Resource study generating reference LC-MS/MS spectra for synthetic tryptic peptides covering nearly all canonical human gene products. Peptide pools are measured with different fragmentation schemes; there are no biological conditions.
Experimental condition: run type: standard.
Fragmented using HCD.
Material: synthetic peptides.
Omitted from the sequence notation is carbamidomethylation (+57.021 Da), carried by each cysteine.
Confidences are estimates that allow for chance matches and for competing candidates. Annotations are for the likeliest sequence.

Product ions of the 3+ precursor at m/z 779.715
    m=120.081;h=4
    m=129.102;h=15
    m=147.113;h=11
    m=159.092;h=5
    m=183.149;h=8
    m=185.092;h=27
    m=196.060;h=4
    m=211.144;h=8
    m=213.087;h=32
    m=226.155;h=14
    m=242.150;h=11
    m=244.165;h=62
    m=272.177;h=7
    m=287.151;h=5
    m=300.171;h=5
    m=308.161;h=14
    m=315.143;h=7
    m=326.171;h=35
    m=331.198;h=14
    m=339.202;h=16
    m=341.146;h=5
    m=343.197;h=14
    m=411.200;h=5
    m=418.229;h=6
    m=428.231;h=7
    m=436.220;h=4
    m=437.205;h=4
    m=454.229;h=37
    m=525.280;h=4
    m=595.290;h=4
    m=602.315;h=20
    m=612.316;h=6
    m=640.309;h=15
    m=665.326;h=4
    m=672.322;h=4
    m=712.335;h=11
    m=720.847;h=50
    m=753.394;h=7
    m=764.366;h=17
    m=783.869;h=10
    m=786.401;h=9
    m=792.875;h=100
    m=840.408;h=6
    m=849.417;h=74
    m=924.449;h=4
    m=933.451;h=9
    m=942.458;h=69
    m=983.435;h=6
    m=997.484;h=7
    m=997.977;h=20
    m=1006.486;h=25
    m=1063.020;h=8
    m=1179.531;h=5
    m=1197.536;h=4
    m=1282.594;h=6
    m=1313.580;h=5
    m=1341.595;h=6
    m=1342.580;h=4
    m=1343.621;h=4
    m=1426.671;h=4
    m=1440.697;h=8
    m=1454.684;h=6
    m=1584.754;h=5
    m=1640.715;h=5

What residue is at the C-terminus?
Lysine (K)

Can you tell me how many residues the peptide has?
22 residues in total.

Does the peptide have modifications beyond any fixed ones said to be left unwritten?
None to report.

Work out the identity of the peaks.
129.102 (y1-H2O) | 147.113 (y1) | 159.092 (immonium W) | 183.149 (PL-CO internal) | 185.092 (a2) | 211.144 (PL internal) | 213.087 (b2) | 226.155 (y2-H2O) | 242.150 (LQ internal) | 244.165 (y2) | 272.177 (WL-CO internal) | 287.151 (QW-CO internal) | 300.171 (WL internal) | 308.161 (b3-H2O) | 315.143 (QW internal) | 326.171 (b3) | 331.198 (y3) | 339.202 (PLQ internal) | 418.229 (y4) | 428.231 (LQW internal) | 436.220 (b4-H2O) | 437.205 (b4-NH3) | 454.229 (b4) | 525.280 (PLQW internal) | 602.315 (y6) | 612.316 (a5) | 640.309 (b5) | 672.322 (y13++) | 712.335 (y14-NH3++) | 720.847 (y14++) | 753.394 (b6) | 764.366 (y15++) | 783.869 (y16-H2O++) | 786.401 (y8) | 792.875 (y16++) | 840.408 (y17-H2O++) | 849.417 (y17++) | 933.451 (y18-H2O++) | 942.458 (y18++) | 997.484 (y19-H2O++) | 997.977 (y19-NH3++) | 1006.486 (y19++) | 1063.020 (y20++) | 1440.697 (y14) | 1584.754 (y16)

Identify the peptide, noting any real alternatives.
#1 DPLQWLGSPPRGSCPSPSSSPK	99%